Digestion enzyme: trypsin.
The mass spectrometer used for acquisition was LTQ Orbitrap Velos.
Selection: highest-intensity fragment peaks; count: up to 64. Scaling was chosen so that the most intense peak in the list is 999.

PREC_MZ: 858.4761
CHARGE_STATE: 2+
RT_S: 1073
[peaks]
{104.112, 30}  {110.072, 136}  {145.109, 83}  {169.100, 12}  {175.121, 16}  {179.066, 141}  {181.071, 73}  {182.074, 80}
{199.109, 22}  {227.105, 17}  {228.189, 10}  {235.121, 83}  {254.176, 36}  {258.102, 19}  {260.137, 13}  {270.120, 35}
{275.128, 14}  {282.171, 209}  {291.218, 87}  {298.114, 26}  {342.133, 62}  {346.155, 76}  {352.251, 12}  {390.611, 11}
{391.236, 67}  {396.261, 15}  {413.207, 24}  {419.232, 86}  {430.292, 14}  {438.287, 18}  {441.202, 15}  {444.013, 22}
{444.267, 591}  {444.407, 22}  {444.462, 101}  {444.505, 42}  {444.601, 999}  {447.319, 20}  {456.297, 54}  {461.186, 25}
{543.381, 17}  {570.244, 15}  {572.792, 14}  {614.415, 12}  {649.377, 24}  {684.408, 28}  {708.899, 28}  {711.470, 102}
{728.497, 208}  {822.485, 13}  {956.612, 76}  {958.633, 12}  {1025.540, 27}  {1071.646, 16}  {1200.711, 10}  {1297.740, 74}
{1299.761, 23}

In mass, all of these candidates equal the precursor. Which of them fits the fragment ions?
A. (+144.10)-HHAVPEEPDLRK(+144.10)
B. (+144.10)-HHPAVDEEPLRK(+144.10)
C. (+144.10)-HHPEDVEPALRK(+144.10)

The answer is C. Ion matches (b and y): 6 for A, 6 for B and 9 for C.

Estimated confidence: almost certain, 99%
Ion assignments:
110.072 → imm(H)
145.109 → tag ion
254.176 → a1
282.171 → b1
291.218 → y1
342.133 → PED internal
391.236 → a2
419.232 → b2
430.292 → y2-17
438.287 → PALR internal
441.202 → PEDV internal
447.319 → y2
543.381 → y3-17
570.244 → PEDVE internal
614.415 → y4-17
649.377 → y10(2+)
708.899 → y11-18(2+)
711.470 → y5-17
728.497 → y5
956.612 → y7
1071.646 → y8
1297.740 → y10